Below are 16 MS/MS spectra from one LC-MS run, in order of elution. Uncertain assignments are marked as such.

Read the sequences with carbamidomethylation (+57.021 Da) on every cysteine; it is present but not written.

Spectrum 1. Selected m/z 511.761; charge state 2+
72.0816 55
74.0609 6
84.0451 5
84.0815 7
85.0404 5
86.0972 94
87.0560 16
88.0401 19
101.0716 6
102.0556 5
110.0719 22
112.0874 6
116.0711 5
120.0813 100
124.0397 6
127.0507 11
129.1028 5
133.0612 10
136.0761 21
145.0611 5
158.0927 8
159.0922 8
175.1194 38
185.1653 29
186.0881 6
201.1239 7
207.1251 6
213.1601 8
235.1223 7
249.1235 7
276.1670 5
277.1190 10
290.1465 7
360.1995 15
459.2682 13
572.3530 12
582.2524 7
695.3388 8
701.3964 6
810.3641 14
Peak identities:
175.1194 → y1+
290.1465 → y2+
582.2524 → y4+
695.3388 → y5+
810.3641 → y6+
213.1601 → b2+
158.0927 → y1-NH3+
185.1653 → a2+
72.0816 → immonium V
84.0451 → immonium E-H2O
86.0972 → immonium L/I
88.0401 → immonium D
102.0556 → immonium E
112.0874 → immonium R-NH3
136.0761 → immonium Y
Interpretation: VLDIYEDR
Confidence: 99%
Could also be: n/a
Modified residues: none
Order taken from the database: V1-L2, Y5-E6
Likely also present: GDFELVGQR/2 at m/z 510.76, with y3+ 360.1995, y4+ 459.2682, y5+ 572.3530, y6+ 701.3964

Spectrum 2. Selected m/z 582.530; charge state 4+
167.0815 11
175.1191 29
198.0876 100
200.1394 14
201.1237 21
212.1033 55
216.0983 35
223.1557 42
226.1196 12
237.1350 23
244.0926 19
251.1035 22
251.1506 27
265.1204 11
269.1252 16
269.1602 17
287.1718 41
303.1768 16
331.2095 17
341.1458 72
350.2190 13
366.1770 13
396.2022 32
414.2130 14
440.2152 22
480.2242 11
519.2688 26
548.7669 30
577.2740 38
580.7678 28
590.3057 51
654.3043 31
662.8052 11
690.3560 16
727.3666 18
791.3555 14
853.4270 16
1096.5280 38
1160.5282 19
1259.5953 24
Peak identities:
175.1191 → y1+
654.3043 → y5+
791.3555 → y6+
1160.5282 → y10+
580.7678 → y10++
216.0983 → b3+
519.2688 → y4-CH4SO+
590.3057 → y5-CH4SO+
727.3666 → y6-CH4SO+
1096.5280 → y10-CH4SO+
548.7669 → y10-CH4SO++
1259.5953 → y11-CH4SO+
198.0876 → b3-H2O+
269.1252 → int. PGN
341.1458 → int. PNE
350.2190 → int. VHI
366.1770 → int. EVH
414.2130 → int. HIY
440.2152 → int. VPNE
480.2242 → int. NEVH
577.2740 → int. PNEVH
690.3560 → int. PNEVHI
Interpretation: ASGVPNEVHIYPGNTHAFM(ox)NR
Confidence: 90%
Could also be: n/a
Modified residues: oxidation on M19
Order taken from the database: A1-G3, V4-Y11, P12-T15, A17-N20

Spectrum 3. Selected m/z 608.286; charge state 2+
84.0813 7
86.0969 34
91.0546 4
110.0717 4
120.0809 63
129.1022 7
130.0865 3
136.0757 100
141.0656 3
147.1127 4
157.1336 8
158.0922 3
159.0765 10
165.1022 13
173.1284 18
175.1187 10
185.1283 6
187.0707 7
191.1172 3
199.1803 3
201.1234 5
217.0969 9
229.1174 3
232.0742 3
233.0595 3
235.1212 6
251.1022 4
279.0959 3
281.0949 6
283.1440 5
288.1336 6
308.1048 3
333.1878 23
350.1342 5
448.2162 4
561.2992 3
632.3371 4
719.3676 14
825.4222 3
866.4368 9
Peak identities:
175.1187 → y1+
333.1878 → y3+
448.2162 → y4+
561.2992 → y5+
632.3371 → y6+
719.3676 → y7+
866.4368 → y8+
187.0707 → b2+
350.1342 → b3+
158.0922 → y1-NH3+
159.0765 → a2+
157.1336 → int. AI-CO
185.1283 → int. AI
201.1234 → int. ID-CO
229.1174 → int. ID
86.0969 → immonium L/I
120.0809 → immonium F
136.0757 → immonium Y
Interpretation: DAYFSAIDGTR
Confidence: 99%
Could also be: n/a
Modified residues: none
Order taken from the database: D1-A2, G9-T10

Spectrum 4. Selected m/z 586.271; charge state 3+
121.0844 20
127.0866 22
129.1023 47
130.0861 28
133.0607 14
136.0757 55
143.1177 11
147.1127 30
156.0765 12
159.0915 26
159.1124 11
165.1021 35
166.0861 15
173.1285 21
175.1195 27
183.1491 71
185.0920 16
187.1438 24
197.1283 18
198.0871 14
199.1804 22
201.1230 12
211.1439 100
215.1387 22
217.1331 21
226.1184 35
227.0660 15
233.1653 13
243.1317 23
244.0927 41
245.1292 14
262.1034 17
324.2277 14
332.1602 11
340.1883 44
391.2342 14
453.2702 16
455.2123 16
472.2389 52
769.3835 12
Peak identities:
147.1127 → y1+
769.3835 → y6+
129.1023 → y1-H2O+
130.0861 → y1-NH3+
Interpretation: FCTTFSPFLEENHK
Confidence: 60%
Could also be: n/a

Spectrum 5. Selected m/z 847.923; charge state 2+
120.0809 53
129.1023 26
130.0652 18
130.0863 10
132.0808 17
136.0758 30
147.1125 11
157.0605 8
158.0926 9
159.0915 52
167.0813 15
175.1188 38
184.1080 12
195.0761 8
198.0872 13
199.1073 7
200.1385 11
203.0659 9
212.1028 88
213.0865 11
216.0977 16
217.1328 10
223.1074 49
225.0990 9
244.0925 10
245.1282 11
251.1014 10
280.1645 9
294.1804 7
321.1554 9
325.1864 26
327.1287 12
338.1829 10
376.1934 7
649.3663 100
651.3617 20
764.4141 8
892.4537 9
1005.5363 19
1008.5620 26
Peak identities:
175.1188 → y1+
338.1829 → y2+
649.3663 → y5+
892.4537 → y7+
1005.5363 → y8+
251.1014 → b2+
158.0926 → y1-NH3+
321.1554 → y2-NH3+
223.1074 → a2+
325.1864 → int. PNI
327.1287 → int. DPN
136.0758 → immonium Y
Interpretation: SYDPNIIQDPTIYR
Confidence: 90%
Could also be: n/a
Modified residues: none
Order taken from the database: S1-Y2, D3-I6, Q8-D9, P10-I12

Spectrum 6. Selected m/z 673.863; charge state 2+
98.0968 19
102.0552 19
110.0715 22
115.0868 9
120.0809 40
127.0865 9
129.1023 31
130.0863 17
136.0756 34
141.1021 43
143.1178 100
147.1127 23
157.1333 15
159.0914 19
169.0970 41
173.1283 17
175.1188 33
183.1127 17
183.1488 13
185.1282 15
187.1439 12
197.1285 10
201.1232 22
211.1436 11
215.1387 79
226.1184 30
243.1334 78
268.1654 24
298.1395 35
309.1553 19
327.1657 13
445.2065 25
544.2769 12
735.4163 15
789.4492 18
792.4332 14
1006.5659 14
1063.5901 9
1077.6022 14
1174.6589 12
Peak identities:
147.1127 → y1+
789.4492 → y7+
243.1334 → b2+
129.1023 → y1-H2O+
130.0863 → y1-NH3+
544.2769 → y10-NH3++
215.1387 → a2+
298.1395 → int. PAE
445.2065 → int. PAEF
102.0552 → immonium E
120.0809 → immonium F
Interpretation: IEVTDPAEFVVK
Confidence: 90%
Could also be: n/a
Modified residues: none
Order taken from the database: I1-E2, V3-D5, P6-V11

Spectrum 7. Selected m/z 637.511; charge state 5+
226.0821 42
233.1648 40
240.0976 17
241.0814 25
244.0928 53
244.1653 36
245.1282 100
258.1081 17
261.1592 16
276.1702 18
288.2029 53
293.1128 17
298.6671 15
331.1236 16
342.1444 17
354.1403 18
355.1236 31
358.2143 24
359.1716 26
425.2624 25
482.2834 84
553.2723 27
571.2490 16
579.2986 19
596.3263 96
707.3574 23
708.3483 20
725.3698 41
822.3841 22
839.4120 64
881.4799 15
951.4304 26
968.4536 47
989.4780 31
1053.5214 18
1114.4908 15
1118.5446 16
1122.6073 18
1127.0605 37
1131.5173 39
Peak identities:
288.2029 → y2+
425.2624 → y3+
482.2834 → y4+
596.3263 → y5+
298.6671 → y5++
725.3698 → y6+
839.4120 → y7+
968.4536 → y8+
1131.5173 → y9+
989.4780 → y16++
1053.5214 → y17++
1127.0605 → y18++
331.1236 → b3+
579.2986 → y5-NH3+
707.3574 → y6-H2O+
708.3483 → y6-NH3+
822.3841 → y7-NH3+
951.4304 → y8-NH3+
1114.4908 → y9-NH3+
1118.5446 → y18-NH3++
233.1648 → int. FI-CO
240.0976 → int. QE-H2O
244.0928 → int. DQ
245.1282 → int. PF
258.1081 → int. QE
261.1592 → int. FI
276.1702 → int. FK
293.1128 → int. YE
358.2143 → int. PFI
359.1716 → int. NPF
Interpretation: SDQENPFIFKSNRFQTLYENENGHIR
Confidence: 90%
Could also be: n/a
Modified residues: none
Order taken from the database: S1-Q3, E4-I8, S11-L17, I25-R26

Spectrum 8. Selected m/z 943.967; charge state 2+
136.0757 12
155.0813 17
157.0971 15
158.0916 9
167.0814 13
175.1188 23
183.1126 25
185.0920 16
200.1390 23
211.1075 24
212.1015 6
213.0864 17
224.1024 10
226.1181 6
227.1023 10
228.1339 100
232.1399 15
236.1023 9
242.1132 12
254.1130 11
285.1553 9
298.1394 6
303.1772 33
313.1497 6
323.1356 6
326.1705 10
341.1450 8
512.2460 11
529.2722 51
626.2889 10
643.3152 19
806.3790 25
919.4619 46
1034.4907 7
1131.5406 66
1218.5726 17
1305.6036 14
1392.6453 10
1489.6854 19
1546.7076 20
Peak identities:
175.1188 → y1+
232.1399 → y2+
303.1772 → y3+
529.2722 → y5+
643.3152 → y6+
806.3790 → y7+
919.4619 → y8+
1034.4907 → y9+
1131.5406 → y10+
1218.5726 → y11+
1305.6036 → y12+
1392.6453 → y13+
1489.6854 → y14+
1546.7076 → y15+
228.1339 → b2+
158.0916 → y1-NH3+
512.2460 → y5-NH3+
626.2889 → y6-NH3+
211.1075 → b2-NH3+
200.1390 → a2+
155.0813 → int. GP
157.0971 → int. PS-CO
167.0814 → int. PS-H2O
185.0920 → int. PS
212.1015 → int. NP
213.0864 → int. PD
224.1024 → int. GPS-H2O
227.1023 → int. PE
242.1132 → int. GPS
285.1553 → int. NIG
298.1394 → int. PEA
323.1356 → int. NPE-H2O
326.1705 → int. PDI
341.1450 → int. NPE
136.0757 → immonium Y
Interpretation: LNIGPSSSPDIYNPEAGR
Confidence: 99%
Could also be: n/a
Modified residues: none
Order taken from the database: L1-N2, P14-E15

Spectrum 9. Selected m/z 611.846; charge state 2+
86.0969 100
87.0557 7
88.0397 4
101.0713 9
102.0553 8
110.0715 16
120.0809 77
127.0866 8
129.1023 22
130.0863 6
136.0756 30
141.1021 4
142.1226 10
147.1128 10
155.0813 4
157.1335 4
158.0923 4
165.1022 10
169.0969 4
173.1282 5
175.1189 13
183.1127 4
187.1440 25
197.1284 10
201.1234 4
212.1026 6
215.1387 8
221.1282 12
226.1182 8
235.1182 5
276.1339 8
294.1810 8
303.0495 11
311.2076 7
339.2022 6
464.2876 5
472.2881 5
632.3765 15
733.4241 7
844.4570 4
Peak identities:
147.1128 → y1+
294.1810 → y2+
464.2876 → y4+
632.3765 → y6+
733.4241 → y7+
215.1387 → b2+
129.1023 → y1-H2O+
130.0863 → y1-NH3+
844.4570 → y8-NH3+
197.1284 → b2-H2O+
187.1440 → a2+
141.1021 → int. PA-CO
169.0969 → int. PA
226.1182 → int. PAG
276.1339 → int. FQ
339.2022 → int. PAGL
86.0969 → immonium L/I
101.0713 → immonium Q
120.0809 → immonium F
Interpretation: ITFQTPAGLFK
Confidence: 99%
Could also be: n/a
Modified residues: none
Order taken from the database: I1-T2, F3-Q4, P6-A7, G8-L9

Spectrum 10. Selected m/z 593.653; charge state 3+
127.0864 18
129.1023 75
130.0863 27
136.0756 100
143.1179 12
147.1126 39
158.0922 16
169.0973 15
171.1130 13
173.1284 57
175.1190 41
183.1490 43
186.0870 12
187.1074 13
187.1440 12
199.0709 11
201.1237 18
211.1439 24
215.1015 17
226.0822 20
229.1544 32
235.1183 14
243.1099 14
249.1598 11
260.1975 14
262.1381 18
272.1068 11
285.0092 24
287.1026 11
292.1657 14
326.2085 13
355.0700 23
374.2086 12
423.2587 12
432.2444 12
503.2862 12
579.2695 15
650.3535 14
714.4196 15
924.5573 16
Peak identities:
147.1126 → y1+
260.1975 → y2+
423.2587 → y3+
714.4196 → y5+
924.5573 → y7+
215.1015 → b2+
129.1023 → y1-H2O+
130.0863 → y1-NH3+
187.1074 → a2+
374.2086 → int. PLY
136.0756 → immonium Y
Interpretation: VDVNGNNAAPLYKYLK
Confidence: 90%
Could also be: n/a
Modified residues: none
Order taken from the database: V1-D2, V3-A9, P10-L11, Y12-K13

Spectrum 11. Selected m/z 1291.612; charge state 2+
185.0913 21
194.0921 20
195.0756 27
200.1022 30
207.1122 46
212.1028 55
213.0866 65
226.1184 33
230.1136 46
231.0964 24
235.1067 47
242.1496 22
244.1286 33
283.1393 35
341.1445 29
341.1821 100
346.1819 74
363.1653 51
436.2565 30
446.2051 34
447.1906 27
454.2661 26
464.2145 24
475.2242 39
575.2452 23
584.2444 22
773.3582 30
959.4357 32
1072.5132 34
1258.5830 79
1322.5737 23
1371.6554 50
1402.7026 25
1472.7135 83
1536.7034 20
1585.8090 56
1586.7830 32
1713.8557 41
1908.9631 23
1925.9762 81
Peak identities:
346.1819 → y3+
475.2242 → y4+
1322.5737 → y11+
1536.7034 → y13+
235.1067 → b2+
363.1653 → b3+
464.2145 → b4+
1072.5132 → y9-CH4SO+
1258.5830 → y11-CH4SO+
1371.6554 → y12-CH4SO+
1472.7135 → y13-CH4SO+
446.2051 → b4-H2O+
447.1906 → b4-NH3+
575.2452 → b5-H2O+
207.1122 → a2+
341.1821 → int. PDK
454.2661 → int. PDKL
Interpretation: YAQTEPDKLTLGEIWNM(ox)TEGNR
Confidence: 90%
Could also be: n/a
Modified residues: oxidation on M17
Order taken from the database: Y1-A2, E5-L9, T10-L11, G12-T18, G20-R22

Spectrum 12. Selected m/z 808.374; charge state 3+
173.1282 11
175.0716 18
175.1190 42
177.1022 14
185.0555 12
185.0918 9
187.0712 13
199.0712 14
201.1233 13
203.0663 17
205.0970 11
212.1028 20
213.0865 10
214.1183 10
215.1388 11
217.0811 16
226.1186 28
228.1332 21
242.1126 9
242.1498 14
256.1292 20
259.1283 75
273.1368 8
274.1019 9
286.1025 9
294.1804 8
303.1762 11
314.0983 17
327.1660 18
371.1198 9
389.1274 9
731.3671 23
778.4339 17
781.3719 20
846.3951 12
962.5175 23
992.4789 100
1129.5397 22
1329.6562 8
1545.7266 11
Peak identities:
175.1190 → y1+
992.4789 → y9+
1129.5397 → y10+
1329.6562 → y12+
1545.7266 → y14+
203.0663 → b2+
389.1274 → b4+
185.0555 → b2-H2O+
314.0983 → b3-H2O+
371.1198 → b4-H2O+
175.0716 → a2+
274.1019 → int. SEG
Interpretation: DSEGFASAISESLHPNPSSSFTR
Confidence: 90%
Could also be: n/a
Modified residues: none
Order taken from the database: D1-S2, E3-G4, F5-I9, S10-E11, S12-L13, P15-T22

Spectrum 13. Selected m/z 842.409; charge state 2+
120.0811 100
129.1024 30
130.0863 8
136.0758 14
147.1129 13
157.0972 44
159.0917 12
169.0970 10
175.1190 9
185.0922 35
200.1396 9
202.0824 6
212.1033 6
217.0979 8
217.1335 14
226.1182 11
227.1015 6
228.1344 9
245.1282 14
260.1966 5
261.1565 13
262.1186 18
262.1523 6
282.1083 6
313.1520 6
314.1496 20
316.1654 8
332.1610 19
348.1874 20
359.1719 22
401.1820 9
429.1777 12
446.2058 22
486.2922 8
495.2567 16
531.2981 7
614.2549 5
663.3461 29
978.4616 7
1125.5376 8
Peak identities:
147.1129 → y1+
261.1565 → y2+
348.1874 → y3+
495.2567 → y4+
663.3461 → y6+
978.4616 → y9+
1125.5376 → y10+
185.0922 → b2+
332.1610 → b3+
446.2058 → b4+
129.1024 → y1-H2O+
130.0863 → y1-NH3+
314.1496 → b3-H2O+
429.1777 → b4-NH3+
157.0972 → a2+
169.0970 → int. PA
200.1396 → int. NI-CO
202.0824 → int. SN
212.1033 → int. NP
217.1335 → int. PF-CO
228.1344 → int. NI
245.1282 → int. PF
262.1186 → int. FN
316.1654 → int. PAF
359.1719 → int. PFN
120.0811 → immonium F
Interpretation: SPFNIFSNNPAFSNK
Confidence: 99%
Could also be: n/a
Modified residues: none
Order taken from the database: S1-P2, S7-N9, P10-A11

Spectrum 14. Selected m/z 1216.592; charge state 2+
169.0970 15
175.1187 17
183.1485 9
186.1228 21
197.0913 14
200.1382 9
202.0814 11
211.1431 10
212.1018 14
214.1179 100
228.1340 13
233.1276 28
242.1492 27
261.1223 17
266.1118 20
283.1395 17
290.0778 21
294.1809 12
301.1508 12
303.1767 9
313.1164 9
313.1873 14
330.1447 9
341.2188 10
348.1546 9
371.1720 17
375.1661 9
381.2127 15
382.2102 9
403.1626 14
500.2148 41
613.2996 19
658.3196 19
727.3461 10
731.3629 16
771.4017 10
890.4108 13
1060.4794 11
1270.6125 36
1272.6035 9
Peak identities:
294.1809 → y2+
381.2127 → y3+
658.3196 → y5+
771.4017 → y6+
1060.4794 → y8+
1270.6125 → y10+
214.1179 → b2+
313.1873 → b3+
197.0913 → b2-NH3+
382.2102 → b4-H2O+
186.1228 → a2+
283.1395 → int. NVS-H2O
301.1508 → int. NVS
330.1447 → int. PYS-H2O
348.1546 → int. PYS
371.1720 → int. PIC
375.1661 → int. NPY
403.1626 → int. ICE
500.2148 → int. PICE
613.2996 → int. PICEI
727.3461 → int. PICEIN
Interpretation: VNVSNPYSTSIPICEINYSFK
Confidence: 90%
Could also be: n/a
Modified residues: only the fixed ones
Order taken from the database: V1-N2, S4-I11, P12-I13, C14-E15, N17-Y18, F20-K21

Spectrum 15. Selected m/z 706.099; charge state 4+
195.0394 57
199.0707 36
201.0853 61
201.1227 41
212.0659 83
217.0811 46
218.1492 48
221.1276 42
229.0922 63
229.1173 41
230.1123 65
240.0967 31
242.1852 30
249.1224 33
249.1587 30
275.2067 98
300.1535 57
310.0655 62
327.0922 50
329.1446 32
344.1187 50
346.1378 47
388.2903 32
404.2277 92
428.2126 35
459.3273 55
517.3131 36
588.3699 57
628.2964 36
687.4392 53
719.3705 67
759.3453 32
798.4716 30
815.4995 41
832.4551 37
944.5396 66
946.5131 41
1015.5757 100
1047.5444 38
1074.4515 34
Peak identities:
275.2067 → y2+
388.2903 → y3+
459.3273 → y4+
588.3699 → y5+
687.4392 → y6+
815.4995 → y7+
944.5396 → y8+
1015.5757 → y9+
229.0922 → b2+
344.1187 → b3+
798.4716 → y7-NH3+
212.0659 → b2-NH3+
327.0922 → b3-NH3+
300.1535 → int. IEG
329.1446 → int. AEQ
428.2126 → int. AEQV
Interpretation: NNDLEMTHFIEGEYLAEQVEAIKK
Confidence: 90%
Could also be: n/a
Modified residues: none
Order taken from the database: L4-L15

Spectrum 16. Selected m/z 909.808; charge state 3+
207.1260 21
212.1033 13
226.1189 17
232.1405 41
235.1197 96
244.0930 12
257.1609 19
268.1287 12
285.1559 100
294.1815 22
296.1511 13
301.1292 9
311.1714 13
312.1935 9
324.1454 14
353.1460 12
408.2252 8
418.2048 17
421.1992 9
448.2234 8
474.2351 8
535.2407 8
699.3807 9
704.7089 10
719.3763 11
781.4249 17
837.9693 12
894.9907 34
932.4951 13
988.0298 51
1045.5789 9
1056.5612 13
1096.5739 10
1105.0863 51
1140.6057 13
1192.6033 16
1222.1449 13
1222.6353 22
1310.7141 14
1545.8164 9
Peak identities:
232.1405 → y2+
418.2048 → y4+
781.4249 → y14++
837.9693 → y15++
894.9907 → y16++
988.0298 → y17++
1056.5612 → y18++
1105.0863 → y19++
1140.6057 → y20++
1222.1449 → y21++
285.1559 → b3+
448.2234 → b4+
932.4951 → y8-NH3+
1045.5789 → y9-NH3+
1096.5739 → y19-NH3++
268.1287 → b3-NH3+
257.1609 → a3+
207.1260 → int. PH-CO
235.1197 → int. PH
244.0930 → int. GEG
296.1511 → int. HW-CO
301.1292 → int. WN
324.1454 → int. HW
421.1992 → int. PHW
535.2407 → int. PHWN
Interpretation: NGIYAPHWNINANSLLYVIRGEGR
Confidence: 90%
Could also be: n/a
Modified residues: none
Order taken from the database: N1-I3, N11-R20, G21-E22, G23-R24

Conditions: Proteins were proteolysed with trypsin. Fragment ions were generated by HCD.